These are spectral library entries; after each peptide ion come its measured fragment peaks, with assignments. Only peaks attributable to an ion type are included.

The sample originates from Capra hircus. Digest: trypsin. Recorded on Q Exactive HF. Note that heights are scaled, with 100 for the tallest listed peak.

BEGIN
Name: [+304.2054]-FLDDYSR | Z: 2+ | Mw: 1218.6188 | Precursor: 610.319
m/e,intensity,label
112.09,21,imm. R-NH3
136.08,61,imm. Y
158.09,32,y1-NH3
175.12,77,y1
231.06,4,internal DD
245.12,24,y2-NH3
251.10,12,internal YS
262.15,12,y2
344.15,11,internal LDD
394.13,6,internal DDY
407.20,10,y3-H2O
408.19,10,y3-NH3
424.28,12,a1
425.21,100,y3
452.28,38,b1
540.24,58,y4
565.36,8,b2
638.24,5,y5-NH3
655.27,16,y5
680.38,13,b3
768.35,22,y6
795.41,28,b4
END
Conf.: 0.90